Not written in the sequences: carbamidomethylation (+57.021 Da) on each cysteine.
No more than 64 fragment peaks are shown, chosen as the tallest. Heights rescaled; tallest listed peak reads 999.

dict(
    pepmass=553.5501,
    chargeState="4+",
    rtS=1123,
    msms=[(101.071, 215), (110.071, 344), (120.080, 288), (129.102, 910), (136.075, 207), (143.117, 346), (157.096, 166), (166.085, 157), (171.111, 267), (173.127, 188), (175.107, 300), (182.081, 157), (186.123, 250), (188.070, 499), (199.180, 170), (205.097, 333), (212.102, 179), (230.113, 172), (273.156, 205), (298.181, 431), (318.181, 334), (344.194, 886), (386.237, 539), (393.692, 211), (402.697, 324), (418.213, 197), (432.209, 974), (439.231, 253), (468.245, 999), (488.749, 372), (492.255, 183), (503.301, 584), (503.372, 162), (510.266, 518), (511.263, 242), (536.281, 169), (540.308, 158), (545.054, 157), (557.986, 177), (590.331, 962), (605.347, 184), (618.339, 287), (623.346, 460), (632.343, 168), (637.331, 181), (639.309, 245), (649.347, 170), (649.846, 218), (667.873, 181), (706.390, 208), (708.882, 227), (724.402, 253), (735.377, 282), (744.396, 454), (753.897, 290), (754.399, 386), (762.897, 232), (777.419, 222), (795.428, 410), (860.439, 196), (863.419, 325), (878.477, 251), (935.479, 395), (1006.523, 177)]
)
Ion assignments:
590.331 → y5
344.194 → y6^2
503.301 → y4
386.237 → internal-SGKL
510.266 → b5
623.346 → b6
744.396 → y7
795.428 → b8
754.399 → b15-NH3^2
110.071 → H immonium
318.181 → y2
205.097 → y1
175.107 → a2
753.897 → b15-H2O^2
618.339 → b12-H2O^2
735.377 → y14-H2O^2
439.231 → b4
724.402 → b7
878.477 → b9-H2O
186.123 → internal-GK
762.897 → b15^2
708.882 → y13^2
777.419 → b8-H2O
649.846 → y12-NH3^2
101.071 → Q immonium
706.390 → b7-H2O
273.156 → internal-SGK
605.347 → b6-H2O
492.255 → b5-H2O
667.873 → b13-H2O^2
637.331 → y18^3
212.102 → internal-TQ-H2O
1006.523 → b10-H2O
230.113 → internal-TQ
649.347 → y12-H2O^2
Peptide call: TTVHAITATQKTVDGPSGKLW
Confidence in the match: firm
Elemental formula: C98H159N27O31; Calculated monoisotopic mass: 2210.1695 Da; Intensity explained: 55%; Bonds covered: 12 of 20; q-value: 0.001; Measured neutral mass: 2210.171 Da; Peptide ends: one end was not made by the enzyme; Residues the ladder does not order: T1-V3, T9-D14, G18-K19

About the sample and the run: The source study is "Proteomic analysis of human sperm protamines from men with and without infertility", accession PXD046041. The biological material was derived from Homo sapiens. The sample: material: sperm; extract: acid-extracted protamines, gel bands of protamine 1 and 2. For digestion, chymotrypsin was used. Measurements were performed with Orbitrap Fusion Lumos as the instrument.